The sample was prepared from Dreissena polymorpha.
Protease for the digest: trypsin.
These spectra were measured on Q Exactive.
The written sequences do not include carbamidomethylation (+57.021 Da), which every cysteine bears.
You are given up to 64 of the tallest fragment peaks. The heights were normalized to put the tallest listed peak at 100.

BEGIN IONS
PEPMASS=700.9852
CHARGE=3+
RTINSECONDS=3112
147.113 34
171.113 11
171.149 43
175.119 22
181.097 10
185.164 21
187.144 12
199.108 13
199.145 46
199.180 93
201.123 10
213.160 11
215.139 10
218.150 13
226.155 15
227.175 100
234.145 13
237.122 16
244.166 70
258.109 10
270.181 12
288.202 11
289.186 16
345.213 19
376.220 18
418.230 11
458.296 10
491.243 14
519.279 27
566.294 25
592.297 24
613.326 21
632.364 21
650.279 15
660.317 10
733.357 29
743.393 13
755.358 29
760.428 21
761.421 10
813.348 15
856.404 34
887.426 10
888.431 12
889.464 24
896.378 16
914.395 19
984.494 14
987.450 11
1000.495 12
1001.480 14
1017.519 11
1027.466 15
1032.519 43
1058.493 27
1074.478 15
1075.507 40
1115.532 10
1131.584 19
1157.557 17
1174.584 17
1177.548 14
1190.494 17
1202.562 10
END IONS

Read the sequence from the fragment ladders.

The precursor m/z of 700.9852 at charge 3+ translates to a neutral mass of 2099.934 Da.

y ladder, starting at 19.018 for water plus a proton, read from the C-terminus:
y1 147.113: +128.095 = K
y2 234.145: +87.032 = S
y4 376.220: +142.075 = possibly A + A
y5 491.243: +115.023 = D
y6 592.297: +101.054 = T
y7 755.358: +163.061 = Y
y8 856.404: +101.046 = T
y9 987.450: +131.046 = M
y10 1074.478: +87.028 = S
MH+ - last y ion: 1026.46 = an unassigned stretch

The b ladder begins at 1.007 (a proton) and is read from the N-terminus:
b 650.279: +649.272 = an unassigned stretch
b 813.348: +163.069 = Y
b 914.395: +101.047 = T
b 1027.466: +113.071 = L/I

From these steps alone: [649.272 Da]YTLSMTYTD[142.075 Da]SK. Leu and Ile weigh the same, so both are written L.

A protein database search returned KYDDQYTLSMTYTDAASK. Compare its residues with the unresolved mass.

649.272 = KYDDQ (calculated 649.271)
142.075 = AA (calculated 142.074)
The whole peptide comes to 2099.936 Da, against 2099.934 measured.

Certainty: firm, 99%
Identified fragments: 856.404: y8; 147.113: y1; 755.358: y7; 592.297: y6; 914.395: b7; 376.220: y4; 896.378: b7-18; 237.122: y5-18^2; 650.279: b5; 813.348: b6; 1074.478: y10; 1027.466: b8; 491.243: y5; 234.145: y2; 987.450: y9; 258.109: DAA internal